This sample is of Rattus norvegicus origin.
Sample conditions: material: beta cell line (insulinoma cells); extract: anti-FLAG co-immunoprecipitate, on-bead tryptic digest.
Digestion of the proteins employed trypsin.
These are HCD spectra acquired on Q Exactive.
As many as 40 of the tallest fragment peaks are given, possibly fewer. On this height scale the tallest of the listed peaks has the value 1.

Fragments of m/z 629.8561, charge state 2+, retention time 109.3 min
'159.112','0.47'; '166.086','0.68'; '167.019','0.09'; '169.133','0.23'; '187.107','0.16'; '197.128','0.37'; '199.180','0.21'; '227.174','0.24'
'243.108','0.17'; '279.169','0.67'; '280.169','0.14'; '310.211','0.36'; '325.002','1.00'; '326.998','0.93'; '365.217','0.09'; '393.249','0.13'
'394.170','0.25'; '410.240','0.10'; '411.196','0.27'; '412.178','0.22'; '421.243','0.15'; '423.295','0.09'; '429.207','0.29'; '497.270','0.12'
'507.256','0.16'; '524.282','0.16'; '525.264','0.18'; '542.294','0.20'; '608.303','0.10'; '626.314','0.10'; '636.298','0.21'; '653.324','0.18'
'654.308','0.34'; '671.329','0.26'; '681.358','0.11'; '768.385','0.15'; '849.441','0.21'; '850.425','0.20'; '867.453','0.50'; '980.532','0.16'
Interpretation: SVGNAIEPVILF, 99%
Formula: C59H95N13O17
Calculated monoisotopic mass: 1257.6969 Da
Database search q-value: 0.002
Cleavage: one end was not made by the enzyme
Assigned peaks:
a2	159.112
y1	166.086
internal PV-CO	169.133
b2	187.107
internal PV	197.128
internal IL-CO	199.180
internal IL	227.174
internal GNA	243.108
y2	279.169
internal PVI	310.211
b5-H2O	411.196
b5-NH3	412.178
internal PVIL	423.295
b5	429.207
b6-H2O	524.282
b6-NH3	525.264
b6	542.294
b7-H2O	653.324
b7-NH3	654.308
b7	671.329
b8	768.385
b9-H2O	849.441
b9-NH3	850.425
b9	867.453
b10	980.532